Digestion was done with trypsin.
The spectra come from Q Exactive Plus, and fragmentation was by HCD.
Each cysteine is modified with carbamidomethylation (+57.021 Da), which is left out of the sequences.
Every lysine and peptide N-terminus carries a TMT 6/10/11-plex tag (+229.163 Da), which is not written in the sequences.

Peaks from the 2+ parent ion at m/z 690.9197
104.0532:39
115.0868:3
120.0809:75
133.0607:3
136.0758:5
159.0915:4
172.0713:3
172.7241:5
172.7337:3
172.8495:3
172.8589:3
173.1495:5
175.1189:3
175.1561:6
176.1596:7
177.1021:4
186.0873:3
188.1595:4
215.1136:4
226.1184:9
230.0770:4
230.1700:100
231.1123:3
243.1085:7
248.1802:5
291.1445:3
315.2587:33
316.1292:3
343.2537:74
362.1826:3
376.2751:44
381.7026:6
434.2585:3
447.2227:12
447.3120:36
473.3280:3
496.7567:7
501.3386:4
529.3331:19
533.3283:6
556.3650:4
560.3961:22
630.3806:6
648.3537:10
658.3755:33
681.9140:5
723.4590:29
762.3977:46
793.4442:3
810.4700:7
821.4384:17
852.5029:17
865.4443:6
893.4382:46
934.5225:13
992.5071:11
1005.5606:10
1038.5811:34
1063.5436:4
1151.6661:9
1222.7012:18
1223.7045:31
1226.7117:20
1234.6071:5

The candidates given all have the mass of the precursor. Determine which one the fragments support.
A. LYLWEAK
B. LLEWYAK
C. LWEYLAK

Choose C, LWEYLAK.

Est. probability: 0.99
Fragment matches: 376.2751 [y1], 447.3120 [y2], 560.3961 [y3], 723.4590 [y4], 852.5029 [y5], 1038.5811 [y6], 343.2537 [b1], 529.3331 [b2], 658.3755 [b3], 821.4384 [b4], 934.5225 [b5], 1005.5606 [b6], 315.2587 [a1], 501.3386 [a2], 630.3806 [a3], 793.4442 [a4], 681.9140 [precursor-H2O++], 316.1292 [internal WE], 136.0758 [imm(Y)], 159.0915 [imm(W)], 230.1700 [whole tag]